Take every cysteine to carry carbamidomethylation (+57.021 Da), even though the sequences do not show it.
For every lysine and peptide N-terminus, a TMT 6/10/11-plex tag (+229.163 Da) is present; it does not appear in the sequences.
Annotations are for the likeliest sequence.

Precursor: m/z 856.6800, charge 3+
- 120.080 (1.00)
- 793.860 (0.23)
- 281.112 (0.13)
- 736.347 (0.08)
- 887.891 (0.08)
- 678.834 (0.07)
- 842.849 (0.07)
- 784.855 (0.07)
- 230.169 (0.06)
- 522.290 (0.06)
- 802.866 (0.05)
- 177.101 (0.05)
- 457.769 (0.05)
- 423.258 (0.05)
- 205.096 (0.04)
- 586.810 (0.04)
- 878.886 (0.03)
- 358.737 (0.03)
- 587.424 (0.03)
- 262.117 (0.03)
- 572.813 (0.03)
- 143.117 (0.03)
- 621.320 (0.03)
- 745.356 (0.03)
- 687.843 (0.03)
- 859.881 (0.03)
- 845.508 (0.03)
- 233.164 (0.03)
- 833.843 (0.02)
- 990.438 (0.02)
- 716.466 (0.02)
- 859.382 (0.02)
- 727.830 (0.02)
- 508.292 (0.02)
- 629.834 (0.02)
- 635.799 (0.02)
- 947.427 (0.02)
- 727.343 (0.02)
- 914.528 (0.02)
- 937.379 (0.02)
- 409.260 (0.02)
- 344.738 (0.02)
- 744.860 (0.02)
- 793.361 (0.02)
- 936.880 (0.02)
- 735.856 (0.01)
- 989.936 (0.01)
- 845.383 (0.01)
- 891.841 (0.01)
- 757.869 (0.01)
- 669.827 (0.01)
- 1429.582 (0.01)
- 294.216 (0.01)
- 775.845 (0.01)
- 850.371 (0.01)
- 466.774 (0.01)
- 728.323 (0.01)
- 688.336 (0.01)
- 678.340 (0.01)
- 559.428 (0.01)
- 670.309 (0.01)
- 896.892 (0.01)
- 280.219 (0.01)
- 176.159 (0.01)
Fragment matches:
y2: 281.112
b1: 587.424
b1 2+: 294.216
b2: 716.466
b2 2+: 358.737
b3: 845.508
b3 2+: 423.258
b6 2+: 635.799
b10 2+: 891.841
b4-H3PO4: 914.528
b4-H3PO4 2+: 457.769
b5-H3PO4 2+: 522.290
b6-H3PO4 2+: 586.810
b7-H3PO4 2+: 670.309
b10-H3PO4 2+: 842.849
b12-H3PO4 2+: 936.880
a1: 559.428
internal GF-CO: 177.101
internal GF: 205.096
internal GFG: 262.117
Imm-F: 120.080
whole tag: 230.169
b12-H3PO4 2+ 13C: 937.379
Putative peptide: KEES(+79.97)EES(+79.97)DDDMGFGLFD 0.99
Mods: phosphorylation on S4 and phosphorylation on S7
Calculated mass: 2567.0106 Da
Precursor error: +3.0 ppm
Share of listed intensity explained: 59%
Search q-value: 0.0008
Precursor neutral mass: 2567.018 Da

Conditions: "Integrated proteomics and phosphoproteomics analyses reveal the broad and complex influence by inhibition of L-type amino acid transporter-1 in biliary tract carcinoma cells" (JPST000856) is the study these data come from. The material is from Homo sapiens. Conditions of this sample: strain: KKU-213; material: biliary tract cancer cells; extract: IMAC phosphopeptide enrichment. The protein sample was treated with trypsin for digestion. The instrument used was Q Exactive.